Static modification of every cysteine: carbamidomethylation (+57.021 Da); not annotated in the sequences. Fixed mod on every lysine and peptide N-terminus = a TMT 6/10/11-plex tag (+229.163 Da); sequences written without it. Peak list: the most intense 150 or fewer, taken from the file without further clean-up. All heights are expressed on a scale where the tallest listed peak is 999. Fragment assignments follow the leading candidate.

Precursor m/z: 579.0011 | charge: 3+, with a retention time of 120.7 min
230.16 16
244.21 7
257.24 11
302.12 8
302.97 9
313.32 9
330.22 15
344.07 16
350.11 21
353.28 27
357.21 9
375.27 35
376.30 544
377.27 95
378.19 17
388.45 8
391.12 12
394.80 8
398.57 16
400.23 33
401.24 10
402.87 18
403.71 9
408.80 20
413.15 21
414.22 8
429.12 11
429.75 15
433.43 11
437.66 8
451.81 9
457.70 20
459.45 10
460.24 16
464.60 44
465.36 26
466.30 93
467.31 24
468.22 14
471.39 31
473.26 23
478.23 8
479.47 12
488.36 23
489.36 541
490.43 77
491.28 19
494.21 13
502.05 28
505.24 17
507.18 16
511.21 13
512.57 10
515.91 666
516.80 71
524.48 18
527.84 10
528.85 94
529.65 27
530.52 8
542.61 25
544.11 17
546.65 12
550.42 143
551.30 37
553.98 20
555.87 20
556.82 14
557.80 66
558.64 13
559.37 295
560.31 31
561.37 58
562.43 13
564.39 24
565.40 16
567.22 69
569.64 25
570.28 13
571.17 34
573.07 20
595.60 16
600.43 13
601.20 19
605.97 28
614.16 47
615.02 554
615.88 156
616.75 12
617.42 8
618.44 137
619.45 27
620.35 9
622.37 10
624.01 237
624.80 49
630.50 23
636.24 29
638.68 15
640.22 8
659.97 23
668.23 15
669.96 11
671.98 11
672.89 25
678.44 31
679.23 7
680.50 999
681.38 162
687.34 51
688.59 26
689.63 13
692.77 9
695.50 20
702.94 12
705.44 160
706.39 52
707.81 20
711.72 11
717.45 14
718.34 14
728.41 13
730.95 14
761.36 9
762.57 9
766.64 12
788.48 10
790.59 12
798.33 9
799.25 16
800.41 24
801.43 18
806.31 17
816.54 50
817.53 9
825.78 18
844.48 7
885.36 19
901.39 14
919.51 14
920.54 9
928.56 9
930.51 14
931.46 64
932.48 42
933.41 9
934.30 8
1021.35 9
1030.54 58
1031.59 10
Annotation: y1 (376.30), y1 13C (377.27), b6++ (408.80), b7++ (466.30), y2-H2O (471.39), y2 (489.36), y2 13C (490.43), b8++ (515.91), b9-H2O++ (550.42), b3 (559.37), b3 13C (560.31), b10-H2O++ (615.02), y3 (618.44), y3 13C (619.45), b10++ (624.01), b4 (630.50), b11++ (680.50), y4 (705.44), y4 13C (706.39), b6 (816.54), b6 13C (817.53), b7 (931.46), b7 13C (932.48), b8 (1030.54), b8 13C (1031.59)
Match: SIEASVDVSELK [near certain]
Calculated monoisotopic mass: 1733.9817 Da; Matched intensity: 65%; Bond coverage: 8 of 11; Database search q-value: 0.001; Source protein: Protein AHNAK2 (AHNAK2, Q8IVF2)

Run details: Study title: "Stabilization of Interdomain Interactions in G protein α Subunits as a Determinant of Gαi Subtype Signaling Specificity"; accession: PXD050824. The sample under study is from Homo sapiens. On-bead tryptic digestion of proximity-labeled proteins, TMT 11-plex labeling, high-pH reversed-phase fractionation into eight fractions; nanoLC C18 50 cm, Orbitrap Fusion with multinotch SPS-MS3 quantitation. Proteins were digested with trypsin. MS2 spectra: CID, acquired on Orbitrap Fusion. Fragment masses are of low resolution, good to about 0.5 m/z.